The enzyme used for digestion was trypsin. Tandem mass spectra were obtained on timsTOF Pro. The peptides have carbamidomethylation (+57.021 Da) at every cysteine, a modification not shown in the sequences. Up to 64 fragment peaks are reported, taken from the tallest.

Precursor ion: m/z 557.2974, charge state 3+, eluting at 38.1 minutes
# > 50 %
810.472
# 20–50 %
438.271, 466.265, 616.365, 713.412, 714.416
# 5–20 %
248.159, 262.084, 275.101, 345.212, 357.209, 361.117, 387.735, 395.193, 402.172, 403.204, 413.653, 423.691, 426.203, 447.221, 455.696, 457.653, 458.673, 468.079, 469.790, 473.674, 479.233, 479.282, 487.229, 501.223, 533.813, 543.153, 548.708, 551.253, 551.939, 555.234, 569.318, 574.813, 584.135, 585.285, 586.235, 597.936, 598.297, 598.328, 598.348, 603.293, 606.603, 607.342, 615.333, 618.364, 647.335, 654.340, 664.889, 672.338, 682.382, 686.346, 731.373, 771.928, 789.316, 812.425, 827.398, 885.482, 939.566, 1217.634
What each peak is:
ion	m/z
y2	248.159
y3	345.212
y7++	357.209
PPTGL internal	466.265
y9++	469.790
b8++	479.233
y10++	533.813
b11-NH3++	598.297
y6-H2O	598.348
y6	616.365
b12-H2O++	654.340
y12++	664.889
y7	713.412
PDVYQK internal	731.373
y8	810.472
Leading candidate: EPDVYQKPPTGLPTK
ID confidence: 0.99
Not ruled out: none found
Mods: none; Precursor error: -1.1 ppm; Matched intensity: 37%; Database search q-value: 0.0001; Order not fixed by the main ion series: E1-D3, V4-Y5, T10-L12, T14-K15